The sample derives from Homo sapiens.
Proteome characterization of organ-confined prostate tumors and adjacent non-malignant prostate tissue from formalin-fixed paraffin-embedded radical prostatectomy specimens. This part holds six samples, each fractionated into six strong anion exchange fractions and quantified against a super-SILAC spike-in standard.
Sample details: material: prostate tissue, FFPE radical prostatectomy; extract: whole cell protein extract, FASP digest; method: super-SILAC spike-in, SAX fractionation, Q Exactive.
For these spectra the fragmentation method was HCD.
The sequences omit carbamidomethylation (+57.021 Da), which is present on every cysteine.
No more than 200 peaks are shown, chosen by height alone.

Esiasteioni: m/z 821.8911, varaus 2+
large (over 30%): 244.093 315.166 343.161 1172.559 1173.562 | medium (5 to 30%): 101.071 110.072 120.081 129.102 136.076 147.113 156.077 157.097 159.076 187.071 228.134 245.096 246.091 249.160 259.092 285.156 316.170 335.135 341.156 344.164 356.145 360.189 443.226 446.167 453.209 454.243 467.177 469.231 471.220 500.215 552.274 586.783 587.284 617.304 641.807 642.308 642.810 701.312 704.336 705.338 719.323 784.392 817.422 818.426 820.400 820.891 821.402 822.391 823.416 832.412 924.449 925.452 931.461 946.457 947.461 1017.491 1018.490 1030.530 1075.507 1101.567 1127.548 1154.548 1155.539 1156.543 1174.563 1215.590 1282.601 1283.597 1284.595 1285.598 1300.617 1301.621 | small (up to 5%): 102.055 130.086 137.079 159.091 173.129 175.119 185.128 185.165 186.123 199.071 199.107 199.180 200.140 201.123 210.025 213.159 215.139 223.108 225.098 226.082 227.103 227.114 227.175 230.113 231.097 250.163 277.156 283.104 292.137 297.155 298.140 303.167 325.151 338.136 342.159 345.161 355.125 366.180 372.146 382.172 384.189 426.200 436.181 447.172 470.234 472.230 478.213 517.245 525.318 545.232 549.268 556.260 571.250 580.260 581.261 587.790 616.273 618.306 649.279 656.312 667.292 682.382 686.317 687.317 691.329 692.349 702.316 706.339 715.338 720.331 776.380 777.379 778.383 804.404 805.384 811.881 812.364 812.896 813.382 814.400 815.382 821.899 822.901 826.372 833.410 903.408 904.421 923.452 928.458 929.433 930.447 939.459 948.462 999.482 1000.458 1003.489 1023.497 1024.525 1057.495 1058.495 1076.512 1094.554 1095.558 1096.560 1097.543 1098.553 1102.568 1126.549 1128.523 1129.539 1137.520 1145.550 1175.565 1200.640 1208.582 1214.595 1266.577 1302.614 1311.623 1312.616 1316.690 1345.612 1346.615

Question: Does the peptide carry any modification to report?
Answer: No, none to report.

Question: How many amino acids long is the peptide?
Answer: Its length is 15 residues.

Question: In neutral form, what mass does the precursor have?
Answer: Neutral mass: 1641.768 Da; formula: (m/z − 1.00728) × 2.

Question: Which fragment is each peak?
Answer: y1 +H (156.077); y2 +A (227.114); y3 +N (341.156); y4 +I (454.243); y5 +Y (617.304); y6 +S (704.336); y7 +I (817.422); y8 +E (946.457); y9 +E (1075.507); y10 +P (1172.559); y10²⁺ (586.783); y11 +Q (1300.617); b2 +DA (187.071); b3 +G (244.093); b4 +V (343.161); b5 +Q (471.220); y8-H2O (928.458); y8-NH3 (929.433); y9-H2O (1057.495); y10-H2O (1154.548); y10-NH3 (1155.539); y11-H2O (1282.601); y11-NH3 (1283.597); y11-H2O²⁺ (641.807); b3-H2O (226.082); b4-H2O (325.151); b5-H2O (453.209); a2 (159.076); a4 (315.166); a5 (443.226); p-NH3²⁺ (813.382); int(GV-CO) (129.102); int(GV) (157.097); int(IS-CO) (173.129); int(PE-CO) (199.107); int(VQ-CO) (200.140); int(IS) (201.123); int(PE) (227.103); int(VQ) (228.134); int(EE-CO) (231.097); int(YI-CO) (249.160); int(EE) (259.092); int(YI) (277.156); int(GVQ) (285.156); int(PEE-H2O) (338.136); int(PEE) (356.145); int(PEEI) (469.231); int(PEEIS) (556.260); int(PEEISY) (719.323); Imm-Q (101.071); Imm-E (102.055); Imm-H (110.072); Imm-Y (136.076); Imm-Y+i (137.079); b3+i (245.096); int(YI-CO)+i (250.163); a4+i (316.170); y3+i (342.159); b4+i (344.164); int(PEEI)+i (470.234); y10²⁺+i (587.284); y10²⁺+2i (587.790); y5+i (618.306); y11-H2O²⁺+i (642.308); y11-H2O²⁺+2i (642.810); y6+i (705.338); y6+2i (706.339); int(PEEISY)+i (720.331); y7+i (818.426); y8+i (947.461); y8+2i (948.462); y9-H2O+i (1058.495); y9+i (1076.512); y10-NH3+i (1156.543); y10+i (1173.562); y10+2i (1174.563); y10+3i (1175.565); y11-NH3+i (1284.595); y11-NH3+2i (1285.598); y11+i (1301.621); y11+2i (1302.614)

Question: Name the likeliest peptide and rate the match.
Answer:
1. DAGVQPEEISYINAH - secure